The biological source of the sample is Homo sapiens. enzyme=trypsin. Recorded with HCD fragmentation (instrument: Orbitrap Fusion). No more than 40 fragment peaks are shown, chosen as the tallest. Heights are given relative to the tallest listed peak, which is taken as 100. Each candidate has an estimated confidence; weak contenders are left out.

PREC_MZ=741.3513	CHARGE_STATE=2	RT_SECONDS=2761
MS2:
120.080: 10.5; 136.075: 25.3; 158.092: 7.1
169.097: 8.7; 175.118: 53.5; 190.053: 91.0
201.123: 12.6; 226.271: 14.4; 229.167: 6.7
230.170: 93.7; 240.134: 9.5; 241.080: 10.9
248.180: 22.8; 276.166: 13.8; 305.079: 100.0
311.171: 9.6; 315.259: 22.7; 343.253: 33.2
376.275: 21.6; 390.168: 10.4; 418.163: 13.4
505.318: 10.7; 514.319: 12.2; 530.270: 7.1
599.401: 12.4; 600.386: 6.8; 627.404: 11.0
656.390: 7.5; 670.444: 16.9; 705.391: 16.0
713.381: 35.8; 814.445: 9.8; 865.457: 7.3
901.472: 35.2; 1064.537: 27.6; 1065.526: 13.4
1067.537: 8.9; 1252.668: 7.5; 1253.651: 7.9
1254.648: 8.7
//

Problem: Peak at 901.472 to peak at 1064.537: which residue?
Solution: The separation is 163.065, consistent with tyrosine (Y) at residue mass 163.063.

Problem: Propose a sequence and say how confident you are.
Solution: (+42.01)-M(+15.99)DLYSTPAAALDR (confident)

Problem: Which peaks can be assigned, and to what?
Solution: Imm-Y at 136.075; y1-NH3 at 158.092; internal PA at 169.097; y1 at 175.118; b1 at 190.053; internal PAA at 240.134; b2-CH4SO at 241.080; b2 at 305.079; internal PAAA at 311.171; a3 at 390.168; b3 at 418.163; y8 at 814.445; y9 at 901.472; y10 at 1064.537

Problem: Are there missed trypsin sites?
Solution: None.

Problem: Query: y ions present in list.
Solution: y1, y8, y9 and y10.